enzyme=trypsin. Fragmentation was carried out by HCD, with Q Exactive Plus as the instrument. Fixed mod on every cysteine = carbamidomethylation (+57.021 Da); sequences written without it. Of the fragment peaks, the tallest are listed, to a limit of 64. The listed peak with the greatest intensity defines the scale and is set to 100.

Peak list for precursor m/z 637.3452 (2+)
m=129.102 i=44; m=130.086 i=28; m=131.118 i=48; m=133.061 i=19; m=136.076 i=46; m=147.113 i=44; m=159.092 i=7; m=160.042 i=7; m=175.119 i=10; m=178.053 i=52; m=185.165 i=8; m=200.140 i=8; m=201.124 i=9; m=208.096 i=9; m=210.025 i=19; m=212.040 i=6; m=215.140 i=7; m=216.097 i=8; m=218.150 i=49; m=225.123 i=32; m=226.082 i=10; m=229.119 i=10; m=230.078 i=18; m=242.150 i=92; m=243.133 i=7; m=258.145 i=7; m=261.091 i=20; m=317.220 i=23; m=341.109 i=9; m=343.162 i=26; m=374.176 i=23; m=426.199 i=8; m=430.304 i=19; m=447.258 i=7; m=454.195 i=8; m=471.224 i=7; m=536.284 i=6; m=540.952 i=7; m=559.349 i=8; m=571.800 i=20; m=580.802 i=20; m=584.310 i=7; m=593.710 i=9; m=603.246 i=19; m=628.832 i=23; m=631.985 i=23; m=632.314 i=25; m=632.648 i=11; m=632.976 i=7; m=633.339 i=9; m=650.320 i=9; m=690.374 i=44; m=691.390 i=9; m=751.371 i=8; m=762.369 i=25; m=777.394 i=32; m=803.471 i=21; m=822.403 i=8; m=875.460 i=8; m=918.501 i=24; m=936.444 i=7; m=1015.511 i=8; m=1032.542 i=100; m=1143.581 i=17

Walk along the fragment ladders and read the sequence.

Precursor m/z = 637.3452, charge = 2+, neutral mass = 1272.676 Da.

y series, read from the C-terminus, beginning at water plus a proton (19.018):
y1 147.113: +128.095 = K
y2 218.150: +71.037 = A
y3 317.220: +99.070 = V
y4 430.304: +113.084 = L/I
y5 559.349: +129.045 = E
y7 803.471: +244.122 = a gap that may be F + P, or L/I + M (this step gives no order)
y8 918.501: +115.030 = D
y9 1032.542: +114.041 = N
Between the last y ion and the whole peptide (MH+): 241.14 = a gap that may be L/I + Q (this step gives no order)

The b-ion series, read from the N-terminus, with a start of 1.007 (one proton):
b2 242.150: +241.143 = a gap that may be L/I + Q (this step gives no order)
b4 471.224: +229.074 = a gap that may be D + N (this step gives no order)
b5 584.310: +113.086 = L/I

The complement of y 559.349 lies 131.03 from b 584.310: M

Partial sequence: [241.143]NDLMELVAK. Any L could be I.

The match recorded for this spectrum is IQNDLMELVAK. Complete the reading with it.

IQ accounts for the 241.143 gap (calc. 241.143).
Peptide mass: 1272.675 Da (calculated).

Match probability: 0.99
Ions assigned:
m/z 129.102: y1-H2O
m/z 130.086: y1-NH3
m/z 147.113: y1
m/z 200.140: y2-H2O
m/z 201.124: y2-NH3
m/z 215.140: EL-CO internal
m/z 218.150: y2
m/z 225.123: b2-NH3
m/z 229.119: DL internal
m/z 230.078: ND internal
m/z 242.150: b2
m/z 243.133: EL internal
m/z 261.091: ME internal
m/z 317.220: y3
m/z 343.162: NDL internal
m/z 374.176: LME internal
m/z 430.304: y4
m/z 454.195: b4-NH3
m/z 471.224: b4
m/z 559.349: y5
m/z 571.800: y10-H2O^2+
m/z 580.802: y10^2+
m/z 584.310: b5
m/z 628.832: prec-NH3^2+
m/z 803.471: y7
m/z 918.501: y8
m/z 1015.511: y9-NH3
m/z 1032.542: y9
m/z 1143.581: y10-NH3